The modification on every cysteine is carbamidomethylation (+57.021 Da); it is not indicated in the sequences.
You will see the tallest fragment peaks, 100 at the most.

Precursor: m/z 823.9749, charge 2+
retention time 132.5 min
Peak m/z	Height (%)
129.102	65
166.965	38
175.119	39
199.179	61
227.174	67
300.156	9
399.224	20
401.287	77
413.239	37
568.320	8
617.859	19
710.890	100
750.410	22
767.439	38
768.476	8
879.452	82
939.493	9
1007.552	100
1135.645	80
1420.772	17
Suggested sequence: ILGEVKKEYADILR
Estimated confidence: 0.50
Could also be: ILGEVKKEYADLLR, 0.50
Neutral mass: 1645.935 Da
Ions assigned under the best match: 710.890 = y12++, 1007.552 = y8, 879.452 = y7, 1135.645 = y9, 401.287 = y3, 227.174 = b2, 199.179 = a2, 175.119 = y1, 767.439 = y13++, 413.239 = b4, 750.410 = y6, 399.224 = internal LGEV, 617.859 = y10++, 1420.772 = y12, 300.156 = internal LGE, 568.320 = y9++

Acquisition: The sample comes from Pseudomonas putida KT2440. Conditions of this sample: strain: PaW85 (KT2440 isogenic); material: whole cells; genotype: rluA deletion; medium: M9 glucose + casamino acids; time: mid-log phase. Protease used: trypsin. These spectra were measured on LTQ Orbitrap XL.